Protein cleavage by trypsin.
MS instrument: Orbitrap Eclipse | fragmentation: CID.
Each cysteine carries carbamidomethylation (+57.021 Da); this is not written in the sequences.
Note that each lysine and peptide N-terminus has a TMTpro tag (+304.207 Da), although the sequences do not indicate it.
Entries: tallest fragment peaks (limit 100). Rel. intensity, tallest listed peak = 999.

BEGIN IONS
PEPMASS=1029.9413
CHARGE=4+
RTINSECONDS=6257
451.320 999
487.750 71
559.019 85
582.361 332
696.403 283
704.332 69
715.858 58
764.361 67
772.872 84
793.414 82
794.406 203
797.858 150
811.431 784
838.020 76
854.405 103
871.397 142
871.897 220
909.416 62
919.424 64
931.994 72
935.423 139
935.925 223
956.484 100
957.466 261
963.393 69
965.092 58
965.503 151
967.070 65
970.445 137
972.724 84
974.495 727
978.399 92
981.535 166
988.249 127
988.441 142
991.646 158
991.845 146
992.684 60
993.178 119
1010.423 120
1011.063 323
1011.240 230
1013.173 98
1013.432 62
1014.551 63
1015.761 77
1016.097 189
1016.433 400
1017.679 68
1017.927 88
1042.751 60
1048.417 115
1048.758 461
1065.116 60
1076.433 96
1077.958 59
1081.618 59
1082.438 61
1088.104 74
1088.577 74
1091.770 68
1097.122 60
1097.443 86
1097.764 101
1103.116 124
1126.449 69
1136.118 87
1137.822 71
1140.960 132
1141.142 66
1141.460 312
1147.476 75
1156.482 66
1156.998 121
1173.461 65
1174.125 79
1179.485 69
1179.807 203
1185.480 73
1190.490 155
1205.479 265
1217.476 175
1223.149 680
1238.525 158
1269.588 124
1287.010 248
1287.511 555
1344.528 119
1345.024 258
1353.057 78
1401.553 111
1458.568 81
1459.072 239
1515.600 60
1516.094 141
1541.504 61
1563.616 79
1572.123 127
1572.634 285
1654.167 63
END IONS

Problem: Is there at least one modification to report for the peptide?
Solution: Yes, modified as follows: phosphorylation on S14.

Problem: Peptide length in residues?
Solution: It has 28 residues.

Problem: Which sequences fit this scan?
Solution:
1. YDNTNEEVHGMFQS[Phospho]DEEYDNNNLYDNMK	0.85
2. YDNTNEEVHGMFQSDEEY[Phospho]DNNNLYDNMK	0.10
The doubt is over which residue is modified.

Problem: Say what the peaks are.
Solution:
m/z 451.320: y1
m/z 487.750: y5 2+
m/z 582.361: y2
m/z 696.403: y3
m/z 764.361: y10-NH3 2+
m/z 772.872: y10 2+
m/z 793.414: y4-H2O
m/z 794.406: y4-NH3
m/z 797.858: b11 2+
m/z 811.431: y4
m/z 854.405: y11 2+
m/z 871.397: b12 2+
m/z 871.897: b12 2+ M+1
m/z 935.423: b13 2+
m/z 935.925: b13 2+ M+1
m/z 956.484: y5-H2O
m/z 957.466: y5-NH3
m/z 974.495: y5
m/z 1076.433: b15 2+
m/z 1140.960: b16 2+
m/z 1141.460: b16 2+ M+1
m/z 1156.482: b17-H3PO4 2+
m/z 1179.485: y16-H2O 2+
m/z 1205.479: b17 2+
m/z 1269.588: b8
m/z 1287.010: b18 2+
m/z 1287.511: b18 2+ M+1
m/z 1344.528: b19 2+
m/z 1345.024: b19 2+ M+1
m/z 1401.553: b20 2+
m/z 1458.568: b21 2+
m/z 1459.072: b21 2+ M+1
m/z 1515.600: b22 2+
m/z 1516.094: b22 2+ M+1
m/z 1563.616: b23-NH3 2+
m/z 1572.123: b23 2+
m/z 1572.634: b23 2+ M+1

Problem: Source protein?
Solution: Uncharacterized protein (PF3D7_0529400.1, A0A143ZXE1), residues 777 to 804; number of other genes with the same peptide: 1.

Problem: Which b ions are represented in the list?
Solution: b8, b11, b12, b13, b15, b16, b17, b18, b19, b20, b21, b22 and b23.

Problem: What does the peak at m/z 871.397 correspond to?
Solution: m/z 871.397: b12 2+, the first 12 residues (YDNTNEEVHGMF), charge 2+.